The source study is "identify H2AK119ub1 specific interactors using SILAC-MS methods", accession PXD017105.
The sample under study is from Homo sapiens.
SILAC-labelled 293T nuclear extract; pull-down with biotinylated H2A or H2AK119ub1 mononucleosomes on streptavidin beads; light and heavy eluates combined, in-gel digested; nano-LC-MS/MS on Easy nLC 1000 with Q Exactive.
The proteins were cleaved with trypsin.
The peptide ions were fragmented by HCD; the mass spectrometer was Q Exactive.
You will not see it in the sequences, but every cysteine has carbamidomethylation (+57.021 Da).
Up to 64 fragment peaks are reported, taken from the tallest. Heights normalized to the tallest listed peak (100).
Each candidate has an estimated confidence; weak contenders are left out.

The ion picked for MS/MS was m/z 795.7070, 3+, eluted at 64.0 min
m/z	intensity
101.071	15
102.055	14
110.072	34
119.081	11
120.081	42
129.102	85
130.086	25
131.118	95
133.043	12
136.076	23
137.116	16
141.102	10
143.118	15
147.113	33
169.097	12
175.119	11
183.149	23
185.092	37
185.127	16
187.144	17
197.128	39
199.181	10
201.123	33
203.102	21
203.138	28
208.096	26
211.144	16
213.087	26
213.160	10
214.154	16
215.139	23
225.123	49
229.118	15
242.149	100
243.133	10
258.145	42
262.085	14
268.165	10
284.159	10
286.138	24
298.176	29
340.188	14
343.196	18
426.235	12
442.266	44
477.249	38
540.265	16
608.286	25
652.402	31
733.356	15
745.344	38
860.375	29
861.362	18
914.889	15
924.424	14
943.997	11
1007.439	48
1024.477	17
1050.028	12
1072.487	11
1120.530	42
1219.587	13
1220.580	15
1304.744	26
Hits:
- LQTTLTCNSM[Oxidation]VLFDHMGCLK, 99%
PTMs: oxidation on M10
Chemical formula: C100H165N27O32S4
Precursor mass error: -0.2 ppm
Cleavages seen: 11 of 19
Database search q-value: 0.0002
Source protein: DNA topoisomerase 2-beta (TOP2B, Q02880)
Protein positions: 1012-1031
Species: Homo sapiens
Peak identities:
101.071	15	immonium Q
102.055	14	n/a
110.072	34	immonium H
119.081	11	n/a
120.081	42	immonium F
129.102	85	y(1)-H2O
130.086	25	y(1)-NH3
131.118	95	n/a
133.043	12	immonium C(cam)
136.076	23	n/a
137.116	16	n/a
141.102	10	n/a
143.118	15	n/a
147.113	33	y(1)
169.097	12	n/a
175.119	11	n/a
183.149	23	n/a
185.092	37	n/a
185.127	16	n/a
187.144	17	n/a
197.128	39	n/a
199.181	10	n/a
201.123	33	n/a
203.102	21	n/a
203.138	28	n/a
208.096	26	n/a
211.144	16	n/a
213.087	26	n/a
213.160	10	n/a
214.154	16	a(2)
215.139	23	n/a
225.123	49	b(2)-NH3
229.118	15	n/a
242.149	100	b(2)
243.133	10	n/a
258.145	42	n/a
262.085	14	n/a
268.165	10	n/a
284.159	10	n/a
286.138	24	n/a
298.176	29	n/a
340.188	14	n/a
343.196	18	b(3)
426.235	12	b(4)-H2O
442.266	44	n/a
477.249	38	y(4)
540.265	16	n/a
608.286	25	y(5)
652.402	31	n/a
733.356	15	n/a
745.344	38	y(6)
860.375	29	y(7)
861.362	18	n/a
914.889	15	y(15)++
924.424	14	n/a
943.997	11	n/a
1007.439	48	y(8)
1024.477	17	n/a
1050.028	12	n/a
1072.487	11	y(18)++
1120.530	42	y(9)
1219.587	13	y(10)
1220.580	15	y(10) isotope
1304.744	26	n/a